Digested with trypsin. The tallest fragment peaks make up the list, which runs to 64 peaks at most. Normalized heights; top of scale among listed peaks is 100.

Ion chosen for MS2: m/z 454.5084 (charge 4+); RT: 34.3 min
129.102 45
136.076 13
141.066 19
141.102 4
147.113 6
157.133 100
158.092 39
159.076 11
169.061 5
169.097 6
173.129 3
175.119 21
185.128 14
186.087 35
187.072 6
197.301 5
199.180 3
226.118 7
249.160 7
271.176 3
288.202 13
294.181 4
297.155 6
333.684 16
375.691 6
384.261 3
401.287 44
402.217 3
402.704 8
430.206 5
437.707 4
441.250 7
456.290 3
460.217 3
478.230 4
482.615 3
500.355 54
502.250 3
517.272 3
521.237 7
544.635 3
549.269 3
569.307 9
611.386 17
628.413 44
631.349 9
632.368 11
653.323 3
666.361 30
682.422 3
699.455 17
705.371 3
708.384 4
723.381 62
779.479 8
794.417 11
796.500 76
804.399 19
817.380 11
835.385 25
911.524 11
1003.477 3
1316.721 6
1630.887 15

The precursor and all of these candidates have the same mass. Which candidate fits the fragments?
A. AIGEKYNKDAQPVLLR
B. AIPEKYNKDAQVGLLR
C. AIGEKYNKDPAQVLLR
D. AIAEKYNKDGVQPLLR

Answer: C
Match counts for b and y ions: 9 for A, 5 for B, 11 for C and 6 for D.

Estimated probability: 0.99
Identified fragments: Y immonium at 136.076, int PA-28 at 141.102, a2 at 157.133, y1-17 at 158.092, int GE-28 at 159.076, int GE-18 at 169.061, int PA at 169.097, y1 at 175.119, b2 at 185.128, int GE at 187.072, y2-17 at 271.176, y2 at 288.202, int PAQ at 297.155, y3-17 at 384.261, y3 at 401.287, int GEKY at 478.230, y4 at 500.355, int YNKD at 521.237, y5-17 at 611.386, y5 at 628.413, y6-17 at 682.422, y6 at 699.455, y7-17 at 779.479, y7 at 796.500, y8 at 911.524, y11 at 1316.721, y14 at 1630.887
Probable second peptide in the scan: NAGPGAFFK (2+, m/z 454.73): y1 at 147.113, b2 at 186.087, y2 at 294.181, y3 at 441.250, y5 at 569.307, y6 at 666.361, y7 at 723.381, y8 at 794.417